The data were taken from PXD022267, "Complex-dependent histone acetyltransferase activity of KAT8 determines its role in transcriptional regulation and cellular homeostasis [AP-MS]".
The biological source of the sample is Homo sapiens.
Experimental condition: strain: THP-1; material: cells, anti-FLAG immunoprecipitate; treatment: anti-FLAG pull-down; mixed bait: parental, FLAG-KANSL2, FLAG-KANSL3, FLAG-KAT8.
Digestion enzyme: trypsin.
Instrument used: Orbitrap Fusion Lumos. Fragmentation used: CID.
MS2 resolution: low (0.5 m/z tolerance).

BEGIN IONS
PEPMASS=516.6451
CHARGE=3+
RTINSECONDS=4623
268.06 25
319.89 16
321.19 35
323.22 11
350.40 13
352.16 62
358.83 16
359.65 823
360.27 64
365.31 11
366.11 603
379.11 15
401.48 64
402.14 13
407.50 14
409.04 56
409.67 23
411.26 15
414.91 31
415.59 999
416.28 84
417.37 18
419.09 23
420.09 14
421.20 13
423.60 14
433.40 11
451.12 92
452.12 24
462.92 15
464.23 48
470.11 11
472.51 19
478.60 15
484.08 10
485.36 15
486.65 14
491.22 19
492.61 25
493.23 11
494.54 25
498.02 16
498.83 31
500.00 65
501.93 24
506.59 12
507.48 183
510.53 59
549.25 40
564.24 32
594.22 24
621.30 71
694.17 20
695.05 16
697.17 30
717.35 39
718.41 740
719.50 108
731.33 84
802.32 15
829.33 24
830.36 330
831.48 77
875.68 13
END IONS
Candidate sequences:
* (+304.21)-SVCHVPGLK(+304.21) (confident)
Modifications: a TMTpro tag on the N-terminus and a TMTpro tag on K9; Formula: C57[13C]14H120N14[15N]4O17S; Monoisotopic mass: 1546.9151 Da; Error: -1.0 ppm; Share of listed intensity explained: 75%; Cleavages seen: 6 of 8; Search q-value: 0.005; Protein: E3 ubiquitin-protein ligase TRIM21 (TRIM21, P19474); Protein positions: 271-279; Species: Homo sapiens; Neutral mass: 1546.913 Da; Order not shown by the fragments: S1-C3
Fragment annotation:
m/z 415.59: b5²⁺
m/z 359.65: y4²⁺
m/z 718.41: y4
m/z 366.11: b4²⁺
m/z 830.36: b5
m/z 719.50: y4 iso1
m/z 451.12: y1
m/z 731.33: b4
m/z 831.48: b5 iso1
m/z 621.30: y3
m/z 464.23: b6²⁺
m/z 549.25: b8²⁺
m/z 564.24: y2
m/z 492.61: b7²⁺
m/z 594.22: b3
m/z 452.12: y1 iso1